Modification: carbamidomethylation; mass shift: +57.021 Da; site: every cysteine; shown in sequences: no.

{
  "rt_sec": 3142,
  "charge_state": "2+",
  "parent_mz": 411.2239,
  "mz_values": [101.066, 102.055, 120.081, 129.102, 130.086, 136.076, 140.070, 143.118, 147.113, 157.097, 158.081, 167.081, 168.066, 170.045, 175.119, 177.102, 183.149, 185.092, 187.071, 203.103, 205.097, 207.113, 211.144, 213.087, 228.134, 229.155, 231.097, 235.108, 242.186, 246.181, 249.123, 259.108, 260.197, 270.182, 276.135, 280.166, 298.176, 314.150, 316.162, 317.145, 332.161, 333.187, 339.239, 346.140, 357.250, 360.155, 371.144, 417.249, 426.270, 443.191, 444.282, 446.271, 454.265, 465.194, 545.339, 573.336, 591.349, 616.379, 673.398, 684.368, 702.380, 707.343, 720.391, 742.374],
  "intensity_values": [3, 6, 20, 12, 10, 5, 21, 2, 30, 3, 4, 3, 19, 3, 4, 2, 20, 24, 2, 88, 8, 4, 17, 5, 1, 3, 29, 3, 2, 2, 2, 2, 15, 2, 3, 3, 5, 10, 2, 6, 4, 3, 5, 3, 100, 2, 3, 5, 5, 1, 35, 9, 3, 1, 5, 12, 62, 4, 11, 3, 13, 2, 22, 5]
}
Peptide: TEFSPLK
Assignment confidence: 99%
Modified residues: none | Molecular formula: C38H60N8O12 | Error: +0.2 ppm | Matched intensity: 79% | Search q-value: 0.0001 | Source protein: DUF4795 domain-containing protein (g.27943, A0A1B6ENX7) | Order taken from the database: none
Fragment assignments:
147.11: y1
260.20: y2
357.25: y3
444.28: y4
591.35: y5
720.39: y6
231.10: b2
465.19: b4
129.10: y1-H2O
130.09: y1-NH3
242.19: y2-H2O
339.24: y3-H2O
426.27: y4-H2O
573.34: y5-H2O
702.38: y6-H2O
213.09: b2-H2O
360.16: b3-H2O
203.10: a2
157.10: internal SP-CO
167.08: internal SP-H2O
183.15: internal PL-CO
185.09: internal SP
207.11: internal FS-CO
211.14: internal PL
235.11: internal FS
280.17: internal SPL-H2O
298.18: internal SPL
314.15: internal FSP-H2O
332.16: internal FSP
102.06: imm E
120.08: imm F

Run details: Spermatostyles microdissected from seminal vesicles, sperm removed, solubilised in Laemmli buffer, separated by SDS-PAGE into 4 slices, in-gel trypsin digestion; nanoLC C18 90 min gradient on Orbitrap Fusion Lumos, data-dependent top-20 CID MS/MS. Protease: trypsin. Which instrument? Orbitrap Fusion Lumos.